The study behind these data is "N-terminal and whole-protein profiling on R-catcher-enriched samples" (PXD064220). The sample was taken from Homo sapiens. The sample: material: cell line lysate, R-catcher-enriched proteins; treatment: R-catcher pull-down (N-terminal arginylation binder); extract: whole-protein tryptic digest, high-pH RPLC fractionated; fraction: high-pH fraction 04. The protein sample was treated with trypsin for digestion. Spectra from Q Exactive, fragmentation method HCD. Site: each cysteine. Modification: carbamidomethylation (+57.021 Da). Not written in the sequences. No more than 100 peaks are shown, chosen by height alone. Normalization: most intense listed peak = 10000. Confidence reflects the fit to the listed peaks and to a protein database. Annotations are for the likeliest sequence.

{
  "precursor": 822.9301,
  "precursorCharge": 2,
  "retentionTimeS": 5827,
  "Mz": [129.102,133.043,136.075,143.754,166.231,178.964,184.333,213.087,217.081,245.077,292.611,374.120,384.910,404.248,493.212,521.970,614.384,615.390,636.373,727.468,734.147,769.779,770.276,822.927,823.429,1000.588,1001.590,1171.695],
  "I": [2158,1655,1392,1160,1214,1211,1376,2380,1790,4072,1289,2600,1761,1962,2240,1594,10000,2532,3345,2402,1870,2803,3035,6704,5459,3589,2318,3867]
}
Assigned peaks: 404.248 (y3 +KEK) | 614.384 (y5 +PL) | 727.468 (y6 +L) | 1000.588 (y8 +CL) | 636.373 (y11++ +TGL) | 245.077 (b2 +DE) | 374.120 (b3 +E) | 129.102 (y1-H2O) | 217.081 (a2) | 822.927 (precursor++) | 133.043 (C(cam) immonium) | 615.390 (y5 isotope) | 823.429 (precursor++ isotope) | 1001.590 (y8 isotope)
Interpretation: DEETGLCLLPLKEK
Reliability: fairly high, 90%
Chemical formula: C71H121N17O25S
Share of listed intensity explained: 65%
Backbone bonds with an ion: 6 of 13
Precursor neutral mass: 1643.846 Da
Order not fixed by the main ion series: D1-E2, T4-L6, C7-L8, P10-L11, K12-K14